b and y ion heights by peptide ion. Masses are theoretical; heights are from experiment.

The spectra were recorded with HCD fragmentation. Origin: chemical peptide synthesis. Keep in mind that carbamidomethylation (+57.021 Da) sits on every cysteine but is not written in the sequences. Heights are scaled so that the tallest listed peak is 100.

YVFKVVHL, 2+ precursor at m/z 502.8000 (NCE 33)
- [132.102, 5] [y1]
- [263.139, 48] [b2]
- [269.161, 100] [y2]
- [298.200, 4] [y5 2+]
- [368.229, 33] [y3]
- [371.734, 30] [y6 2+]
- [410.207, 3] [b3]
- [421.268, 15] [y7 2+]
- [437.253, 5] [b7 2+]
- [467.298, 31] [y4]
- [538.302, 3] [b4]
- [595.393, 37] [y5]
- [637.371, 10] [b5]
- [736.439, 9] [b6]
- [742.461, 89] [y6]
- [841.529, 12] [y7]
- [873.498, 5] [b7]

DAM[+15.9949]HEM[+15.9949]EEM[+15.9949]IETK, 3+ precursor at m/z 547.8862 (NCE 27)
- [147.113, 13] [y1]
- [187.071, 33] [b2]
- [248.160, 49] [y2]
- [300.608, 3] [b5 2+]
- [319.165, 8] [y5 2+]
- [334.107, 6] [b3]
- [374.125, 19] [b6 2+]
- [377.203, 21] [y3]
- [383.686, 5] [y6 2+]
- [438.647, 23] [b7 2+]
- [448.207, 2] [y7 2+]
- [471.166, 18] [b4]
- [490.287, 42] [y4]
- [503.168, 25] [b8 2+]
- [521.725, 5] [y8 2+]
- [576.686, 29] [b9 2+]
- [586.247, 1] [y9 2+]
- [600.208, 15] [b5]
- [633.228, 4] [b10 2+]
- [637.323, 69] [y5]
- [654.776, 27] [y10 2+]
- [697.749, 3] [b11 2+]
- [728.294, 100] [y11 2+]
- [747.244, 17] [b6]
- [763.812, 10] [y12 2+]
- [766.365, 27] [y6]
- [876.286, 20] [b7]
- [895.408, 19] [y7]
- [1005.329, 7] [b8]
- [1042.443, 1] [y8]
- [1152.364, 8] [b9]
- [1171.486, 3] [y9]

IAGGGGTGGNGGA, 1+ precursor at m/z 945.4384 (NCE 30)
- [242.150, 26] [b3]
- [318.141, 38] [y4]
- [432.184, 38] [y6]
- [533.231, 37] [y7]
- [590.253, 36] [y8]
- [647.274, 37] [y9]
- [704.296, 100] [y10]

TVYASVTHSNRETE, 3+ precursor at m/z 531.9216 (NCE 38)
- [148.060, 90] [y1]
- [201.123, 67] [b2]
- [249.108, 6] [y2]
- [436.696, 40] [y7 2+]
- [487.220, 36] [y8 2+]
- [534.252, 9] [y4]
- [536.755, 6] [y9 2+]
- [580.271, 36] [y10 2+]
- [615.789, 31] [y11 2+]
- [648.295, 32] [y5]
- [697.321, 32] [y12 2+]
- [735.327, 100] [y6]
- [872.386, 71] [y7]
- [973.433, 98] [y8]
- [1072.502, 11] [y9]
- [1159.534, 30] [y10]
- [1230.571, 13] [y11]

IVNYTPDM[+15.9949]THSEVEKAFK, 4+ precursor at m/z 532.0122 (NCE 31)
- [147.113, 6] [y1]
- [213.160, 24] [b2]
- [294.181, 6] [y2]
- [327.203, 7] [b3]
- [365.218, 5] [y3]
- [490.266, 2] [b4]
- [493.313, 3] [y4]
- [512.245, 36] [y13 3+]
- [537.783, 1] [y9 2+]
- [545.928, 10] [y14 3+]
- [588.306, 3] [y10 2+]
- [611.289, 2] [b16 3+]
- [622.356, 2] [y5]
- [661.824, 10] [y11 2+]
- [671.319, 2] [y17 3+]
- [719.338, 9] [y12 2+]
- [721.424, 3] [y6]
- [767.864, 100] [y13 2+]
- [818.388, 40] [y14 2+]
- [850.467, 2] [y7]
- [899.919, 5] [y15 2+]
- [937.499, 6] [y8]
- [1074.558, 3] [y9]
- [1175.605, 2] [y10]

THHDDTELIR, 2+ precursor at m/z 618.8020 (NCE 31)
- [175.119, 13] [y1]
- [239.114, 78] [b2]
- [288.203, 2] [y2]
- [376.173, 12] [b3]
- [401.287, 6] [y3]
- [491.200, 2] [b4]
- [499.749, 88] [y8 2+]
- [530.330, 2] [y4]
- [568.278, 32] [y9 2+]
- [606.227, 2] [b5]
- [631.377, 19] [y5]
- [746.404, 19] [y6]
- [836.317, 2] [b7]
- [861.431, 45] [y7]
- [949.401, 3] [b8]
- [998.490, 100] [y8]

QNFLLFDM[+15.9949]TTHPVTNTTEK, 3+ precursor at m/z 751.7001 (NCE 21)
- [243.109, 12] [b2]
- [390.177, 12] [b3]
- [503.261, 7] [b4]
- [513.764, 2] [y9 2+]
- [616.345, 5] [b5]
- [688.330, 7] [y12 2+]
- [745.843, 33] [y13 2+]
- [819.377, 100] [y14 2+]
- [875.919, 67] [y15 2+]
- [889.463, 5] [y8]
- [932.461, 31] [y16 2+]
- [1005.996, 21] [y17 2+]
- [1063.017, 2] [y18 2+]

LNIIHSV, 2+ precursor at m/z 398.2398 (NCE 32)
- [118.086, 8] [y1]
- [205.118, 9] [y2]
- [228.134, 51] [b2]
- [341.218, 7] [b3]
- [342.177, 100] [y3]
- [455.261, 25] [y4]
- [568.345, 18] [y5]
- [682.388, 22] [y6]